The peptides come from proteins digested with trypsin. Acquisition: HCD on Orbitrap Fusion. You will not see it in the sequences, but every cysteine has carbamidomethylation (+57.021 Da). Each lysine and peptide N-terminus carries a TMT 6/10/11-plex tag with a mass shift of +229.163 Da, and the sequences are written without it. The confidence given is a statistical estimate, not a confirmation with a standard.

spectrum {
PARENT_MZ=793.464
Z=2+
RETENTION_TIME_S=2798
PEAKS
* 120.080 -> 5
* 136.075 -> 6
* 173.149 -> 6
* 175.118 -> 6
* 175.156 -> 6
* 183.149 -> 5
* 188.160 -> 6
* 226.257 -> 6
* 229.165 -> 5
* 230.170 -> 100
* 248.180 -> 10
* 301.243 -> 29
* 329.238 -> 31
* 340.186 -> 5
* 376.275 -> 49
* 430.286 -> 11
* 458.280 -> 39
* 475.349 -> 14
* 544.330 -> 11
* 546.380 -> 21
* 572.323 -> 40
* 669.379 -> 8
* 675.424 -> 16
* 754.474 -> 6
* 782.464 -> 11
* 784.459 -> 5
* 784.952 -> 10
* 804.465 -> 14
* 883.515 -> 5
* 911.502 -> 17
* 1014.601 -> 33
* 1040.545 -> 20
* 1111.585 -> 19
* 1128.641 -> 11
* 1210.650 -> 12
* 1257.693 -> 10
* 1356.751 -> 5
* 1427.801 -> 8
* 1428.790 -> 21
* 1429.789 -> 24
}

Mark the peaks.
376.275 (y1 +K); 546.380 (y3 +AV); 675.424 (y4 +E); 804.465 (y5 +E); 1014.601 (y7 +PL); 1128.641 (y8 +N); 1257.693 (y9 +E); 329.238 (b1 +V); 458.280 (b2 +E); 572.323 (b3 +N); 669.379 (b4 +P); 782.464 (b5 +L); 911.502 (b6 +E); 1040.545 (b7 +E); 1111.585 (b8 +A); 1210.650 (b9 +V); 301.243 (a1); 430.286 (a2); 544.330 (a3); 784.459 (parent-H2O++); 784.952 (parent-NH3++); 340.186 (int PLE); 230.170 (tag ion)

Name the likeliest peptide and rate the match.
* VENPLEEAVK (99%)

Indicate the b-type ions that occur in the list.
b1, b2, b3, b4, b5, b6, b7, b8 and b9.

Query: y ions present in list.
y1, y3, y4, y5, y7, y8 and y9.

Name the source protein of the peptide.
N-alpha-acetyltransferase 16, NatA auxiliary subunit (NAA16, Q6N069), residues 650 to 659.